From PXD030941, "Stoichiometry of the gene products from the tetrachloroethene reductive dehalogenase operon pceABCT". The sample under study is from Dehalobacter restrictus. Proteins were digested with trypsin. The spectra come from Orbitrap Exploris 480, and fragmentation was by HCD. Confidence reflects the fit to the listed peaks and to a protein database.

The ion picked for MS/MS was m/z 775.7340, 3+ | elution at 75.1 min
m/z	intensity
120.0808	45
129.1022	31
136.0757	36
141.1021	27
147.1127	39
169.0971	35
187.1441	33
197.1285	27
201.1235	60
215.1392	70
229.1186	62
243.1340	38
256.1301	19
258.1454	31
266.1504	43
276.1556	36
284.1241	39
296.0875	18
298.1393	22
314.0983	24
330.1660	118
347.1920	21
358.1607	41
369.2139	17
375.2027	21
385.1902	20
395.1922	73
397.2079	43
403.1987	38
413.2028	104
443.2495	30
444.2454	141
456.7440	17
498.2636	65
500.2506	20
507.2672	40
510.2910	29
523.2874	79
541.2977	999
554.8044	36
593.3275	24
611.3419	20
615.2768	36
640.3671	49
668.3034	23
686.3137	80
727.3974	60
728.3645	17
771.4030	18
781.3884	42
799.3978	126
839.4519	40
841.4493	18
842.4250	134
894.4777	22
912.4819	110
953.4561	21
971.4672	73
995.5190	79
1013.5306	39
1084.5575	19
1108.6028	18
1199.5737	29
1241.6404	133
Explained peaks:
147.1127 y(1) +K
276.1556 y(2) +E
347.1920 y(3) +A
444.2454 y(4) +P
541.2977 y(5) +P
640.3671 y(6) +V
727.3974 y(7) +S
842.4250 y(8) +D
971.4672 y(9) +E
1084.5575 y(10) +L
1199.5737 y(11) +D
169.0971 b(2) +AP
256.1301 b(3) +S
403.1987 b(4) +F
500.2506 b(5) +P
686.3137 b(7) +AD
799.3978 b(8) +I
912.4819 b(9) +I
1013.5306 b(10) +T
1241.6404 b(12) +LD
129.1022 y(1)-H2O
258.1454 y(2)-H2O
330.1660 y(3)-NH3
523.2874 y(5)-H2O
413.2028 y(8)-NH3²⁺
953.4561 y(9)-H2O
385.1902 b(4)-H2O
668.3034 b(7)-H2O
781.3884 b(8)-H2O
894.4777 b(9)-H2O
995.5190 b(10)-H2O
1108.6028 b(11)-H2O
141.1021 a(2)
375.2027 a(4)
771.4030 a(8)
187.1441 internal IT-CO
197.1285 internal VP
201.1235 internal DI-CO
215.1392 internal IT
229.1186 internal DI
243.1340 internal LE
266.1504 internal PPA
284.1241 internal PAD
298.1393 internal PAE
358.1607 internal DLE
395.1922 internal PPAE
397.2079 internal PADI
443.2495 internal DIIT
510.2910 internal PADII
611.3419 internal PADIIT
615.2768 internal PSFPAD
120.0808 imm(F)
Possible peptides:
1) APSFPADIITLDLEDSVPPAEK (0.98)
Modifications: none
Calculated mass: 2324.1788 Da
Precursor error: +0.6 ppm
Share of listed intensity explained: 91%
Bonds covered: 19 of 21
Taxon: Dehalobacter restrictus
Residues the ladder does not order: A1-P2, A6-D7